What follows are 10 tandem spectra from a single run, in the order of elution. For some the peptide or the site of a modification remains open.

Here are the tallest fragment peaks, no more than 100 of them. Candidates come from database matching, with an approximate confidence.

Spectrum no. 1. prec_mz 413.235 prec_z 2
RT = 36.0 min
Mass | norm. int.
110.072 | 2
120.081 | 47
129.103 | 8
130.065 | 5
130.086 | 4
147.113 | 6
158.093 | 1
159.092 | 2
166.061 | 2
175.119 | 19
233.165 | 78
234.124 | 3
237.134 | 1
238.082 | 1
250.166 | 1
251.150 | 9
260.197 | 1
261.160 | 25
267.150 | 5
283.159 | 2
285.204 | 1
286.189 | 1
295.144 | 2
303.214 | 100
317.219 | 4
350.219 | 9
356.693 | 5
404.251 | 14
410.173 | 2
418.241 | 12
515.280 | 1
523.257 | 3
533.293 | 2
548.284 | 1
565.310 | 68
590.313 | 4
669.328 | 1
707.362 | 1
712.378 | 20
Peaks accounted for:
  175.12 y1
  303.21 y2
  418.24 y3
  565.31 y4
  283.16 y4++
  712.38 y5
  356.69 y5++
  261.16 b2
  523.26 b4
  158.09 y1-NH3
  285.20 y2-H2O
  286.19 y2-NH3
  548.28 y4-NH3
  233.17 a2
  267.15 int FF-CO
  295.14 int FF
  410.17 int FFD
  120.08 imm(F)
Assignment: LFFDKR
ID confidence: very high, 99%
Bonds covered: 5 of 5

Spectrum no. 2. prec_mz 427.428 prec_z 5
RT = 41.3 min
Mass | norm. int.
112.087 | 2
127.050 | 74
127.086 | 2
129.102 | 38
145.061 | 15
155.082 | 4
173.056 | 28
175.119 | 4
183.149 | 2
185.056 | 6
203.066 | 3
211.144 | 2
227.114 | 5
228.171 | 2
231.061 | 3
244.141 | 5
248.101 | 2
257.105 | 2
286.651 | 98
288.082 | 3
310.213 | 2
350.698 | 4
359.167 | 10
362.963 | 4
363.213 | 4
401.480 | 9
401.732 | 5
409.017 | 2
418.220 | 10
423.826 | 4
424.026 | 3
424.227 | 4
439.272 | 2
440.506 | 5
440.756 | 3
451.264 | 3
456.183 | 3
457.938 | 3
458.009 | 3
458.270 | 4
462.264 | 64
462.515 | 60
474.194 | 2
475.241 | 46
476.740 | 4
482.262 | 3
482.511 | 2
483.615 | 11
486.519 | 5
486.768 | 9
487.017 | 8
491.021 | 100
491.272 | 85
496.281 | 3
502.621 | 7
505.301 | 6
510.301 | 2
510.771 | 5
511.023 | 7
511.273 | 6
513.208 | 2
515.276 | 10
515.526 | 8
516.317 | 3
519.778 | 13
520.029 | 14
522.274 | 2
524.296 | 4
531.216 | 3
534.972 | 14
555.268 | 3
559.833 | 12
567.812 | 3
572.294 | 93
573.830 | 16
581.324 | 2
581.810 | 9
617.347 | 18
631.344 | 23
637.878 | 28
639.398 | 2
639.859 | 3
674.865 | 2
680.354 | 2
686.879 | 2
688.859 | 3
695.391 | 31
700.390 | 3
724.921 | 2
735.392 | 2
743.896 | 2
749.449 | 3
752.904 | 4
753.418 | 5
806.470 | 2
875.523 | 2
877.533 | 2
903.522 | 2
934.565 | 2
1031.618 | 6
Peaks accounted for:
  175.12 y1
  418.22 y3
  475.24 y4
  572.29 y5
  286.65 y5++
  700.39 y6
  350.70 y6++
  505.30 y9++
  451.26 y11+++
  724.92 y12++
  483.62 y12+++
  502.62 y13+++
  534.97 y14+++
  173.06 b2
  288.08 b3
  531.22 b5
  555.27 y5-NH3
  513.21 b5-H2O
  257.11 b5-H2O++
  145.06 a2
  423.83 p-H2O^5
  424.03 p-NH3^5
  310.21 int PLV
  359.17 int DSR
  474.19 int DDSR
  749.45 int PWRPLV
  112.09 imm(R-NH3)
  424.23 p-NH3^5 isotope
Assignment: GDDSRPGPWRPLVKPGGWR
ID confidence: very high, 99%
Bonds covered: 12 of 18

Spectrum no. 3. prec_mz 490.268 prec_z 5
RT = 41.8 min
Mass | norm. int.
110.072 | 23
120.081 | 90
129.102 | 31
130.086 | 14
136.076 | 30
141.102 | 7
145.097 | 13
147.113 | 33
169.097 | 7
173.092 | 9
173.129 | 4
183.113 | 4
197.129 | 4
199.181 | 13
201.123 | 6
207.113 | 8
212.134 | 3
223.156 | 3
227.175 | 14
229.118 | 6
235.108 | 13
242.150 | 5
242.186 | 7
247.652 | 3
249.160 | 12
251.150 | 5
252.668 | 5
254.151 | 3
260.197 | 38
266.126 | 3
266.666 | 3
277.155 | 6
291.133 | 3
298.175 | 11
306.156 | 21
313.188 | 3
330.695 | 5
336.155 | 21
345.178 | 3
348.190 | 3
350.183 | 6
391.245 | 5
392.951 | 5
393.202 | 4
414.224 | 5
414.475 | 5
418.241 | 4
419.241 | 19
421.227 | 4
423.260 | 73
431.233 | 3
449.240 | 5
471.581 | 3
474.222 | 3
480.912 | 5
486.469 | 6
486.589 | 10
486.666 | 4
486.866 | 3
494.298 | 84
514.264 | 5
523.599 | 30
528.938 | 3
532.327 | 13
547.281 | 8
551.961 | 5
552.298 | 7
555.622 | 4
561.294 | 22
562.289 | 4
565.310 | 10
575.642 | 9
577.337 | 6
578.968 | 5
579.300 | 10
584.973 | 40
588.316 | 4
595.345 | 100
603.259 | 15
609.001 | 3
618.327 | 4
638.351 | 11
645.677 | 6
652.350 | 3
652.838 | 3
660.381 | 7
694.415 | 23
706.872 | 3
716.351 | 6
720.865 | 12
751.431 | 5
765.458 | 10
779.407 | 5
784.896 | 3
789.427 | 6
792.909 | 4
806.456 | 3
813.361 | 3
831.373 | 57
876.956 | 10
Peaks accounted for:
  147.11 y1
  260.20 y2
  423.26 y3
  212.13 y3++
  494.30 y4
  247.65 y4++
  595.35 y5
  298.18 y5++
  694.42 y6
  765.46 y7
  169.10 b2
  306.16 b3
  419.24 b4
  532.33 b5
  266.67 b5++
  660.38 b6
  330.70 b6++
  789.43 b7
  720.87 b12++
  480.91 b12+++
  784.90 b13++
  523.60 b13+++
  561.29 b14+++
  876.96 b15++
  584.97 b15+++
  129.10 y1-H2O
  130.09 y1-NH3
  242.19 y2-H2O
  577.34 y5-H2O
  579.30 b10-H2O++
  141.10 a2
  391.25 a4
  486.47 p-H2O^5
  486.67 p-NH3^5
  145.10 int TA-CO
  173.09 int TA
  173.13 int VT-CO
  183.11 int VT-H2O
  199.18 int IL-CO
  201.12 int VT
  207.11 int AY-CO
  223.16 int HI-CO
  227.18 int IL
  235.11 int AY
  242.15 int LQ
  249.16 int YL-CO
  251.15 int HI
  266.13 int QH
  277.16 int YL
  313.19 int QLA
  336.16 int TAY
  348.19 int AYL
  449.24 int TAYL
  110.07 imm(H)
  136.08 imm(Y)
  486.87 p-NH3^5 isotope
Assignment: PAHILQEKEEQHQLAVTAYLK as its M+1 isotope
ID confidence: high, 90%
Bonds covered: 15 of 20

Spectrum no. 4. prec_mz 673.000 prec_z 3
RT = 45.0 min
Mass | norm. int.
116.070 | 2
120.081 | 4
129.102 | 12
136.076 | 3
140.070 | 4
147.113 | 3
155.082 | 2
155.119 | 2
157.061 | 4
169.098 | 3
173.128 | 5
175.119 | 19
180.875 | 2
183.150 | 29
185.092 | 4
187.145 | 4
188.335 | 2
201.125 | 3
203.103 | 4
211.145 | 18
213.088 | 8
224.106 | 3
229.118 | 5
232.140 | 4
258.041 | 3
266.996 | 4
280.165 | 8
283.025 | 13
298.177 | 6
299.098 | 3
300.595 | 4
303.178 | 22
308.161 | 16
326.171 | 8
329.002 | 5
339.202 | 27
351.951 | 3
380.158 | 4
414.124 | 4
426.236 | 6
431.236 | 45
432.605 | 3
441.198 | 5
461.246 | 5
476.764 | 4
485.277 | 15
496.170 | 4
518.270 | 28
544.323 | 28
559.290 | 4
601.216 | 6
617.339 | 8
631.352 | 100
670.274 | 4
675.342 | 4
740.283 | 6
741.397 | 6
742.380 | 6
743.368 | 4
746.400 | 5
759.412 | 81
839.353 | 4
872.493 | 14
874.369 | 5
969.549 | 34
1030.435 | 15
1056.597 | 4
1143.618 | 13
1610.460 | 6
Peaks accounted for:
  175.12 y1
  303.18 y2
  431.24 y3
  544.32 y4
  631.35 y5
  759.41 y6
  872.49 y7
  969.55 y8
  485.28 y8++
  1143.62 y10
  874.37 b8
  741.40 y6-H2O
  742.38 y6-NH3
  476.76 y8-NH3++
  213.09 b2-H2O
  326.17 b3-H2O
  441.20 b4-H2O
  670.27 b6-H2O
  1030.44 b10-H2O
  203.10 a2
  173.13 int SL-CO
  183.15 int PL-CO
  185.09 int SP
  201.13 int SL
  211.15 int PL
  229.12 int ID
  280.17 int SPL-H2O
  298.18 int SPL
  339.20 int PLQ
  426.24 int SPLQ
Assignment: ETIDNN[Deamidated]SVSSPLQSLQQR
ID confidence: low, 60%
Competing matches: ETIDN[Deamidated]NSVSSPLQSLQQR, very low, 35%
The peaks do not settle the modification site.

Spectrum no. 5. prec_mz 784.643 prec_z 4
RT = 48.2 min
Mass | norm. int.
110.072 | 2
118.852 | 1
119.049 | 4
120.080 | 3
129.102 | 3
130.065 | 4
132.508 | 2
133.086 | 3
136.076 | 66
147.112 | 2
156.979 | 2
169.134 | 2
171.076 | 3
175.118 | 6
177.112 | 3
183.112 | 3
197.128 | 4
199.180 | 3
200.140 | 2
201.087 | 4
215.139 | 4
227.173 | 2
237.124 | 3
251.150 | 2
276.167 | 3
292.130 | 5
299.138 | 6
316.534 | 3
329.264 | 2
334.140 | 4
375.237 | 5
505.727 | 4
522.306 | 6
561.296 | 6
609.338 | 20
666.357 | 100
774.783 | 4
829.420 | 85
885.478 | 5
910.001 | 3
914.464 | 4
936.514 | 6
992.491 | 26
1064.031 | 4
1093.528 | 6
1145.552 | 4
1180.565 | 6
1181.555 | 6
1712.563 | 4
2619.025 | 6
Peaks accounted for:
  175.12 y1
  276.17 y2
  375.24 y3
  522.31 y4
  609.34 y5
  666.36 y6
  829.42 y7
  992.49 y8
  1093.53 y9
  1180.57 y10
  914.46 b15++
  183.11 b2-H2O
  1064.03 b18-NH3++
  1145.55 b19-NH3++
  251.15 int HL
  292.13 int YQ
  110.07 imm(H)
  120.08 imm(F)
  136.08 imm(Y)
Assignment: SLRHVNIDHLHVGWYQSTYYGSFVTR
ID confidence: high, 90%
Bonds covered: 11 of 25

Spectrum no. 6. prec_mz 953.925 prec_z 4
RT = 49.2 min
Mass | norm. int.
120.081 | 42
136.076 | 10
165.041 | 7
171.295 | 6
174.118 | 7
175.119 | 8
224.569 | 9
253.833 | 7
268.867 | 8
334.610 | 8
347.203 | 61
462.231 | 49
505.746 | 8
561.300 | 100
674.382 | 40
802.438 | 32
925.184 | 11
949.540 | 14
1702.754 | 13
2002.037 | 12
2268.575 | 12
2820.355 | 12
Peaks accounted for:
  175.12 y1
  347.20 y3
  462.23 y4
  561.30 y5
  674.38 y6
  802.44 y7
  120.08 imm(F)
  136.08 imm(Y)
Assignment: YTNKYSSQFGGGSQYAYFHEEDESSFQLVDTAR as its M+1 isotope
ID confidence: low, 60%
Competing matches: none of these, low, 40%

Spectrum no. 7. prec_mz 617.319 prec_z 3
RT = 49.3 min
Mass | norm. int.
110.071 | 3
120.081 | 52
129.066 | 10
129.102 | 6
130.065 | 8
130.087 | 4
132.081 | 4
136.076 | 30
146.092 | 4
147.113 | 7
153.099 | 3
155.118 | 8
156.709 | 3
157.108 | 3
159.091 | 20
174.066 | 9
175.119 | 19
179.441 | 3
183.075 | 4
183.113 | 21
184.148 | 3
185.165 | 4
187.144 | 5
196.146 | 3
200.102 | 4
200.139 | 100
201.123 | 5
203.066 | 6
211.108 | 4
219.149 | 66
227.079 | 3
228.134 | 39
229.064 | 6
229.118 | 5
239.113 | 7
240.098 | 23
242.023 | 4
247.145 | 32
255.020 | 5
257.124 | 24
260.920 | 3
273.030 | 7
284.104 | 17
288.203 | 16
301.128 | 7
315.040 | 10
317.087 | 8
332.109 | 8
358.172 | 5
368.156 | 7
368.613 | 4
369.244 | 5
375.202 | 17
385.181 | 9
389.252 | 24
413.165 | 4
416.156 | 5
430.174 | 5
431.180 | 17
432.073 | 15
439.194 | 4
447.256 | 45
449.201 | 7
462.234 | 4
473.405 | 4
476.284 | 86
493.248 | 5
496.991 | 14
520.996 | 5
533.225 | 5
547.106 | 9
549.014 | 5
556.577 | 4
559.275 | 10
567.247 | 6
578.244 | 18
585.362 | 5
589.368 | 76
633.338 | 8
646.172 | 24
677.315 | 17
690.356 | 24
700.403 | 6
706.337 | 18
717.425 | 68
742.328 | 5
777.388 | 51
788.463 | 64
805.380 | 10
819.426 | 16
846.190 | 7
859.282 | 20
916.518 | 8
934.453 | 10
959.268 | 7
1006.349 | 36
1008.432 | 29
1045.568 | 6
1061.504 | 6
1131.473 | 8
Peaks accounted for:
  175.12 y1
  288.20 y2
  389.25 y3
  476.28 y4
  589.37 y5
  717.43 y6
  788.46 y7
  916.52 y8
  247.15 b2
  449.20 b4
  578.24 b5
  677.32 b6
  805.38 b7
  1061.50 b9
  157.11 y1-H2O
  700.40 y6-NH3
  219.15 a2
  332.11 int SDE
  385.18 int QQQ
  431.18 int SDEV
  120.08 imm(F)
Assignment: VFSDEVQQQAQLSTIR as its M+1 isotope
ID confidence: moderate, 75%
Competing matches: VFSDEVQQ[Deamidated]QAQLSTIR, very low, 10%
The 1 Da shift has two readings: isotope or deamidation.

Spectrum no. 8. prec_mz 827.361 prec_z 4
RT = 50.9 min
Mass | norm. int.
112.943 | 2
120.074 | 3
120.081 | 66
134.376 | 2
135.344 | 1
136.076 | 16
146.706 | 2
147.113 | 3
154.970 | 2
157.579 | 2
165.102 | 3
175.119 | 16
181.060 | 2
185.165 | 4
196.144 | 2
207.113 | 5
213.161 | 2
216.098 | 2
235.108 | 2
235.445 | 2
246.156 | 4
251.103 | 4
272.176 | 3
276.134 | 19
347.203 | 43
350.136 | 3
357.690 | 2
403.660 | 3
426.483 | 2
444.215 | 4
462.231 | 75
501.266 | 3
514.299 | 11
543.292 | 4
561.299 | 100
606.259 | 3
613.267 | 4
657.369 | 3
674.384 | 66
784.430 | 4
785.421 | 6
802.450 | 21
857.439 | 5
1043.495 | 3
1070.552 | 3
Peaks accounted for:
  175.12 y1
  246.16 y2
  347.20 y3
  462.23 y4
  561.30 y5
  674.38 y6
  802.45 y7
  251.10 b2
  613.27 b5
  165.10 y3-H2O++
  543.29 y5-H2O
  784.43 y7-H2O
  785.42 y7-NH3
  185.17 int LV-CO
  207.11 int YA-CO
  213.16 int LV
  216.10 int SQ
  235.11 int YA
  276.13 int QF
  120.08 imm(F)
  136.08 imm(Y)
Assignment: YSSQFGGGSQYAYFHEEDESSFQLVDTAR as its M+1 isotope
ID confidence: moderate, 80%
Competing matches: YSSQFGGGSQ[Deamidated]YAYFHEEDESSFQLVDTAR, very low, 5%
The 1 Da shift has two readings: isotope or deamidation.

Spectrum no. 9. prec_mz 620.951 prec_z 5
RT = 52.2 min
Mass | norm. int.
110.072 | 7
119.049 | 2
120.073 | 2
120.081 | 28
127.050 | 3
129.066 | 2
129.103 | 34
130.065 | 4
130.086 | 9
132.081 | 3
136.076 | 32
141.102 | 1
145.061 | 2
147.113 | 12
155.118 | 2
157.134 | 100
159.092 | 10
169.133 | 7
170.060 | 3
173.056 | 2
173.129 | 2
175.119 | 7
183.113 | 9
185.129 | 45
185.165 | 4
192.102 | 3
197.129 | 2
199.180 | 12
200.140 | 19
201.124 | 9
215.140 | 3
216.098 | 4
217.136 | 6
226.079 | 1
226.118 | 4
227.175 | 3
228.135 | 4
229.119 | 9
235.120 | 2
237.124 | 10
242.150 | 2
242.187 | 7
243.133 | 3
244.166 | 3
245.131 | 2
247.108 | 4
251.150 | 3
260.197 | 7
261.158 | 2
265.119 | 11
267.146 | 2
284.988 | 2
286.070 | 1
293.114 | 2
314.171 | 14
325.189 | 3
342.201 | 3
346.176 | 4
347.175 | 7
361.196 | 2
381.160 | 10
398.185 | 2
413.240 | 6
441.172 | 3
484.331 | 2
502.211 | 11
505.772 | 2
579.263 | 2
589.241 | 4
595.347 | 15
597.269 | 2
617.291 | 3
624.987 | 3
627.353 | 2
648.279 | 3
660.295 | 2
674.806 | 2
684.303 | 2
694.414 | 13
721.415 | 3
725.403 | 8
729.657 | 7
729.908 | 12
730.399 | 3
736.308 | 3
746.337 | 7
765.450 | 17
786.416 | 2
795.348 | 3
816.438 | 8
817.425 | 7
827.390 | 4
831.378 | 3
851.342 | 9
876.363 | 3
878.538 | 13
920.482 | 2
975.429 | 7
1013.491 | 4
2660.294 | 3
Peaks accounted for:
  147.11 y1
  260.20 y2
  595.35 y5
  694.41 y6
  765.45 y7
  878.54 y8
  185.13 b2
  314.17 b3
  413.24 b4
  129.10 y1-H2O
  130.09 y1-NH3
  242.19 y2-H2O
  627.35 y11-H2O++
  157.13 a2
  173.13 int VT-CO
  183.11 int VT-H2O
  199.18 int IL-CO
  201.12 int VT
  215.14 int LE-CO
  227.18 int IL
  229.12 int EV
  242.15 int LQ
  243.13 int LE
  251.15 int HI
  342.20 int LEV
  110.07 imm(H)
  136.08 imm(Y)
Assignment: ALEVIKPAHILQEKEEQHQLAVTAYLK as its M+1 isotope
ID confidence: high, 90%
Bonds covered: 9 of 26

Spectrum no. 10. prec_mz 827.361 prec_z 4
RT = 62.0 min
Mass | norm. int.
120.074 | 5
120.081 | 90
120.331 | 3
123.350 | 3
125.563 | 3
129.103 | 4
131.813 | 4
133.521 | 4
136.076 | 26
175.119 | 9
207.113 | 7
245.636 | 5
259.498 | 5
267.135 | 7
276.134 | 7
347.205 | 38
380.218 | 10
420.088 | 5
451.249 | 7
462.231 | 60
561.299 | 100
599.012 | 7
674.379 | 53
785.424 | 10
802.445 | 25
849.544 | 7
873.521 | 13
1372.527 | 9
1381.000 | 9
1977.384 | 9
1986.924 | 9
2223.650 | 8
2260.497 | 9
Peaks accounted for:
  175.12 y1
  347.21 y3
  462.23 y4
  561.30 y5
  674.38 y6
  802.45 y7
  785.42 y7-NH3
  276.13 int QF
  120.08 imm(F)
  136.08 imm(Y)
Assignment: YSSQFGGGSQYAYFHEEDESSFQLVDTAR as its M+1 isotope
ID confidence: low, 50%
Competing matches: YSSQFGGGSQ[Deamidated]YAYFHEEDESSFQLVDTAR, very low, 5%; none of these, low, 45%

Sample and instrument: The sample was taken from Homo sapiens. The digest was prepared with trypsin. Fragmented by HCD.